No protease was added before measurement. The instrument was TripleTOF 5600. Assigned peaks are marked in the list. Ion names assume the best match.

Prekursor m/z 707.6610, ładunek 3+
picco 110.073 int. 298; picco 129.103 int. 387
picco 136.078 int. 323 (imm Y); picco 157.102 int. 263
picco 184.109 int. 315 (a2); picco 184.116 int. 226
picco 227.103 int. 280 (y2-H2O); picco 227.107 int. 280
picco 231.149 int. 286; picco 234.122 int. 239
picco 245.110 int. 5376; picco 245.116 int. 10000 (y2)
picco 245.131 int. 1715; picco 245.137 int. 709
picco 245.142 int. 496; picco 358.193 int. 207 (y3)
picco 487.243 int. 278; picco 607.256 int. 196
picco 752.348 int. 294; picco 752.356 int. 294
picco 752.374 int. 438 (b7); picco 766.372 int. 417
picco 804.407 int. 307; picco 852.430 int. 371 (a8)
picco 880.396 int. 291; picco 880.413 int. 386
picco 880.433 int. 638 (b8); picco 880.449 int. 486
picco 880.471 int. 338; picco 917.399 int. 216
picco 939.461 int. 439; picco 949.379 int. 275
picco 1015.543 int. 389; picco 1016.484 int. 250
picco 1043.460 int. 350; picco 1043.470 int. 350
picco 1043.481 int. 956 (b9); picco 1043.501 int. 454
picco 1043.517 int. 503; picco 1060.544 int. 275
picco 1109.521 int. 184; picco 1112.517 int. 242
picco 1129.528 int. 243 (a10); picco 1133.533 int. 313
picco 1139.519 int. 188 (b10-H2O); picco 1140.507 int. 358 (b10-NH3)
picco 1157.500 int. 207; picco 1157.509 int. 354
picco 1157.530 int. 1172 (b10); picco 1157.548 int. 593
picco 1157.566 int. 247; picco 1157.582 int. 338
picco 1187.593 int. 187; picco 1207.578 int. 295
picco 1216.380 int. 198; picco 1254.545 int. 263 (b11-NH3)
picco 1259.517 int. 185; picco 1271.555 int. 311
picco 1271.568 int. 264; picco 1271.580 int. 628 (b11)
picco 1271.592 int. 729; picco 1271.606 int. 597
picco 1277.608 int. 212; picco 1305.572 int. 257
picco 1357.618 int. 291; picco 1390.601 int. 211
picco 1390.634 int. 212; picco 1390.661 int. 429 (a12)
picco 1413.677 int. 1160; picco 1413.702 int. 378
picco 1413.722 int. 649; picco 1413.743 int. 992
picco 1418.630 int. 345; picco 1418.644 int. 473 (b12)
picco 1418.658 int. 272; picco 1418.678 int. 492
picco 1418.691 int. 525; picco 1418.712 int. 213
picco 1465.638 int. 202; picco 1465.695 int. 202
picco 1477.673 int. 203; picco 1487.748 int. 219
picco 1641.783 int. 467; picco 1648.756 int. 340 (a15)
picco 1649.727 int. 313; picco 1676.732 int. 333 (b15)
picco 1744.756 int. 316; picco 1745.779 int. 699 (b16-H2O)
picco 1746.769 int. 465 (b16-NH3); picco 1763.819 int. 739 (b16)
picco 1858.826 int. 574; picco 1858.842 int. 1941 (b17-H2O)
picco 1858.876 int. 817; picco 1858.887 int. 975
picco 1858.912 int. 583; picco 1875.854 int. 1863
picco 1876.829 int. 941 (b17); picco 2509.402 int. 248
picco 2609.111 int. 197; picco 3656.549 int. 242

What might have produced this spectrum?
NPPSREAQYNNFSGNSLPE, probability 0.99

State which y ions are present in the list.
y2 and y3.

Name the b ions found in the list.
b7, b8, b9, b10, b11, b12, b15, b16 and b17.

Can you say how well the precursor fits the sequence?
Theoretical m/z 707.6592; mass error +2.5 ppm.